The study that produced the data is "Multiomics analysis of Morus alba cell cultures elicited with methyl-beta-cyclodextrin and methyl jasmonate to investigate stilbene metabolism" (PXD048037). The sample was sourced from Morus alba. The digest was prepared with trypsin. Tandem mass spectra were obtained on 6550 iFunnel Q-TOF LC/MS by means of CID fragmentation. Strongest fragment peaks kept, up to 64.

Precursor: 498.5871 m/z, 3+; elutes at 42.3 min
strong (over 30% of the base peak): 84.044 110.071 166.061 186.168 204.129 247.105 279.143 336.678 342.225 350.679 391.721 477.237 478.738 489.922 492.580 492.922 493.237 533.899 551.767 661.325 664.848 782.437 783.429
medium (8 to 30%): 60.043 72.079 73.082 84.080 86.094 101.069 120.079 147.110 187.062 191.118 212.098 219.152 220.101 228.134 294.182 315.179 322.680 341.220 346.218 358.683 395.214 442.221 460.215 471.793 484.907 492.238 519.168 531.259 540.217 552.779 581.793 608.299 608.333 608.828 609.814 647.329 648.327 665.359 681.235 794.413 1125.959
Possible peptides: {"[+27.9949]-HLINGHFVDAASGK": 0.85}
Elemental formula: C66H100N20O20
Calculated monoisotopic mass: 1492.7423 Da
Matched intensity: 36%
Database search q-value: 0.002
Measured neutral mass: 1492.739 Da
Residues the ladder does not order: N4-H6, V8-D9, A10-G13
Ions assigned: imm. H (110.07); prec-NH3(3+) (492.92); b(6)(2+) (350.68); b(1) (166.06); b(2) (279.14); prec-H2O(3+) (492.58); y(13)(2+) (664.85); y(11)(2+) (551.77); y(12)(2+) (608.30); imm. L/I (86.09); y(1) (147.11); imm. S (60.04); y(8) (794.41); imm. V (72.08); imm. F (120.08); b(9)(2+) (531.26); imm. K-NH3 (84.08); y(7) (647.33)